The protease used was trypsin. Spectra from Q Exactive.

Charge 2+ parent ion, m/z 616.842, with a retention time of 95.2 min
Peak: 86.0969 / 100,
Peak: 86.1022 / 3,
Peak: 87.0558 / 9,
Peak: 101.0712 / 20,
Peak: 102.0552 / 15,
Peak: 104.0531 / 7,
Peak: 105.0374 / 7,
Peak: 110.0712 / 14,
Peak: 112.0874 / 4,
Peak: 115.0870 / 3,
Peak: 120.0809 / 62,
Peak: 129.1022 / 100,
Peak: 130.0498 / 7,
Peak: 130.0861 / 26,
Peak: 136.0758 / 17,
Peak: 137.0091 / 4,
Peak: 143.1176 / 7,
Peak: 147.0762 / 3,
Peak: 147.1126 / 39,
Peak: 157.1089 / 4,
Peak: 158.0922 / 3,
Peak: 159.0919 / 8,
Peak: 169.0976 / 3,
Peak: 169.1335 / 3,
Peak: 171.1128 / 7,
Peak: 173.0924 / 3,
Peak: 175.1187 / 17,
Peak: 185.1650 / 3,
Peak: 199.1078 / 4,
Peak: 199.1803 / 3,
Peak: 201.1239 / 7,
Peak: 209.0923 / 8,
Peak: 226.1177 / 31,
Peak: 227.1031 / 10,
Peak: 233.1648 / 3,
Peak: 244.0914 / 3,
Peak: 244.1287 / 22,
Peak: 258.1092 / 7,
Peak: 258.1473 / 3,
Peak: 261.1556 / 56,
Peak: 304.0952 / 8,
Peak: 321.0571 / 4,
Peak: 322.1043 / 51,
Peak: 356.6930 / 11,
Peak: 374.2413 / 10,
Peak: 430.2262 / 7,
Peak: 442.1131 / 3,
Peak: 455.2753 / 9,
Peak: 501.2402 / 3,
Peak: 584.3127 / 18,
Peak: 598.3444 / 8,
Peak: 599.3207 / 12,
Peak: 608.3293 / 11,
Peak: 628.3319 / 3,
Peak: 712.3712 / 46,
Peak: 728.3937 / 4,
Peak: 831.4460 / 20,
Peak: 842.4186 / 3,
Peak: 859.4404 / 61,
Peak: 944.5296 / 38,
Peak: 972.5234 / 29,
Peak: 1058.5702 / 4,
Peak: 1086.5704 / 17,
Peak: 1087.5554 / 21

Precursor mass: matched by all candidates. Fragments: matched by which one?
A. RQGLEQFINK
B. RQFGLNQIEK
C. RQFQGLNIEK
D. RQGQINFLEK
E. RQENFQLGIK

Candidate A, RQGLEQFINK.

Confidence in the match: almost certain, 99%
Fragment matches: immonium L/I at 86.0969, immonium N at 87.0558, immonium Q at 101.0712, immonium E at 102.0552, immonium R-NH3 at 112.0874, immonium F at 120.0809, y1-H2O at 129.1022, y1-NH3 at 130.0861, int(GL-CO) at 143.1176, y1 at 147.1126, int(GL) at 171.1128, y2-NH3 at 244.1287, int(EQ) at 258.1092, y2 at 261.1556, b6++ at 356.6930, y3 at 374.2413, b7++ at 430.2262, b4 at 455.2753, b5 at 584.3127, precursor-NH3++ at 608.3293, b6 at 712.3712, a7 at 831.4460, b7-NH3 at 842.4186, b7 at 859.4404, a8 at 944.5296, b8 at 972.5234, y9-H2O at 1058.5702, b9 at 1086.5704